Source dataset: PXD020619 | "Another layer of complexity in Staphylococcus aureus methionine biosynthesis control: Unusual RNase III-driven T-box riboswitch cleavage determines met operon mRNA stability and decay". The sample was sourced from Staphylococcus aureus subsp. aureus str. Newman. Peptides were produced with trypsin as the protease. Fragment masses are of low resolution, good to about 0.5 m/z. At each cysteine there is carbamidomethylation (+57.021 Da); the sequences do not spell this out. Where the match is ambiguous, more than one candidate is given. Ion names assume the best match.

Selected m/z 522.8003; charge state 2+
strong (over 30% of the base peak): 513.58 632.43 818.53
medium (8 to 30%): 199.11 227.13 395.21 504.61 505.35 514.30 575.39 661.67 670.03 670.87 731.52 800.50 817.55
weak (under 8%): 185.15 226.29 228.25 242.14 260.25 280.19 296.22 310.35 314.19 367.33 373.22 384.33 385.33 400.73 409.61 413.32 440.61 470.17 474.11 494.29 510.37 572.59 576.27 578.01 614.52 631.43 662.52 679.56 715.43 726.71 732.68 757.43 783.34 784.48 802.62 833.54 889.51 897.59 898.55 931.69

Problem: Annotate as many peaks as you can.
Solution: y3 +STR[+10.0083] (373.22) | y4 +T (474.11) | y5 +T (575.39) | y6 +G (632.43) | y7 +V (731.52) | y8 +S (818.53) | b2 +II (227.13) | b3 +S (314.19) | b4 +V (413.32) | b5 +G (470.17) | y8-H2O (800.50) | b3-H2O (296.22) | b4-H2O (395.21) | a2 (199.11) | a4 (385.33) | p-H2O^2 (513.58) | y5+i (576.27) | y7+i (732.68)

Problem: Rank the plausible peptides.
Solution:
* IISVGTTSTR[+10.0083]	near certain, 99%